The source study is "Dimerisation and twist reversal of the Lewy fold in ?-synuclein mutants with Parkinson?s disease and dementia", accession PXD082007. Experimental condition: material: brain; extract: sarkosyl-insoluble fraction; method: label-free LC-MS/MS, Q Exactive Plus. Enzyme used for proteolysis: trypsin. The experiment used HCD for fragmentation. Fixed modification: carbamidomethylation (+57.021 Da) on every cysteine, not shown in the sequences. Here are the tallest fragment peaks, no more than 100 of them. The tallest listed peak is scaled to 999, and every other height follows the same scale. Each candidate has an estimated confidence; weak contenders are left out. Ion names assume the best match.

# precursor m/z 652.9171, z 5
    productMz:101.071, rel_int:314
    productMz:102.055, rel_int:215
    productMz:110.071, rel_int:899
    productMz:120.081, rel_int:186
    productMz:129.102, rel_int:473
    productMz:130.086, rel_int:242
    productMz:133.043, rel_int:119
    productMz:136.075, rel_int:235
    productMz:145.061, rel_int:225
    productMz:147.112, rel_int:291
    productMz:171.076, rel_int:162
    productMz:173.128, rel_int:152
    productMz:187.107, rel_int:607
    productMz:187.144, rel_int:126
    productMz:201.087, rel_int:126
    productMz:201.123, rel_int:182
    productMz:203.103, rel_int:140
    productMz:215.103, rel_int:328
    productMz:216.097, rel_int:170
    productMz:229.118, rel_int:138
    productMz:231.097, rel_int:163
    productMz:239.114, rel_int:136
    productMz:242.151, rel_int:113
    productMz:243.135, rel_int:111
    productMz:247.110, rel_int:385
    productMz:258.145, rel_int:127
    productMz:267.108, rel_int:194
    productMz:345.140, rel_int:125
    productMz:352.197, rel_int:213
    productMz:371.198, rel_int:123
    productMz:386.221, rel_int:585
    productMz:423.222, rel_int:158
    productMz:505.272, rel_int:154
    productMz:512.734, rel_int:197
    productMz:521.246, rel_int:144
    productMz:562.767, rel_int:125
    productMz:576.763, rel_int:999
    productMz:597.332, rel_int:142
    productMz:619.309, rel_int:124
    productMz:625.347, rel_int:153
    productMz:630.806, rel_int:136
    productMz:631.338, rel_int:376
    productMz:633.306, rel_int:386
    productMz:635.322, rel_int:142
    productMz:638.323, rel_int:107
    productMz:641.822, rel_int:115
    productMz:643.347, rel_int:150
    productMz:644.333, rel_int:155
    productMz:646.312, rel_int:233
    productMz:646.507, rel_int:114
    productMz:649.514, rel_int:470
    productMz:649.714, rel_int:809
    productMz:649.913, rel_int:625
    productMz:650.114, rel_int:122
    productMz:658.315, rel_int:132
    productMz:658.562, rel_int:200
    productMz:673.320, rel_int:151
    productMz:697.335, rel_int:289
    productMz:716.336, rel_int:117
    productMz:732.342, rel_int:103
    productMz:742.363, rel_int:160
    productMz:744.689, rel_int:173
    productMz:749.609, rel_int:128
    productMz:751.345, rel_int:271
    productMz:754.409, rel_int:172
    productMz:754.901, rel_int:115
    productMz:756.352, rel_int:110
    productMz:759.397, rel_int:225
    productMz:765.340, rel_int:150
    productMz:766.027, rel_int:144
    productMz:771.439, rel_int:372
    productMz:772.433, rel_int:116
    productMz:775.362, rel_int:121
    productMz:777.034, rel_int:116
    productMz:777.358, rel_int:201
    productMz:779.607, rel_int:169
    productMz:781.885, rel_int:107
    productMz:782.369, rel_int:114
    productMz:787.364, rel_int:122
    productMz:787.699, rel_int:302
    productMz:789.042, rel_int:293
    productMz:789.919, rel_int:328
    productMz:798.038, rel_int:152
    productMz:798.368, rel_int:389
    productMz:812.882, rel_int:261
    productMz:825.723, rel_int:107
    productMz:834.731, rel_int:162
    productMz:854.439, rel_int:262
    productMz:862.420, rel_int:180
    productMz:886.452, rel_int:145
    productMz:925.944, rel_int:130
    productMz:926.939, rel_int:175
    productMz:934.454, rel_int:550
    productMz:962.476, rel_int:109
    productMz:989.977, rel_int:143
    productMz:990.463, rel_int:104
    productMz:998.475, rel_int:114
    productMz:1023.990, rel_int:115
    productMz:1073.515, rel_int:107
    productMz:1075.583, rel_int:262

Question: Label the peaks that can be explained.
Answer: 101.071 = imm(Q) | 102.055 = imm(E) | 110.071 = imm(H) | 129.102 = y1-H2O+ | 130.086 = y1-NH3+ | 133.043 = imm(C(cam)) | 147.112 = y1+ | 239.114 = a2+ | 258.145 = y2-H2O+ | 267.108 = b2+ | 371.198 = y6-H2O++ | 505.272 = y8++ | 512.734 = b8++ | 576.763 = b9++ | 631.338 = y5+ | 633.306 = b10++ | 649.514 = parent-NH3^5 | 649.714 = parent-NH3^5 isotope | 649.913 = parent-NH3^5 2nd isotope | 650.114 = parent-NH3^5 3rd isotope | 697.335 = b11++ | 751.345 = b18+++ | 759.397 = y6+ | 789.042 = b19+++ | 789.919 = y13++ | 834.731 = b20+++ | 854.439 = y14++ | 925.944 = y15-NH3++ | 934.454 = y15++ | 989.977 = y16-NH3++ | 998.475 = y16++

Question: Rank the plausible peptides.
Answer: HENQMRDLQLQCEANVRELHQLQNEK (very high)

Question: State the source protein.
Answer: STE20-like serine/threonine-protein kinase (SLK, Q9H2G2), residues 1127 to 1152.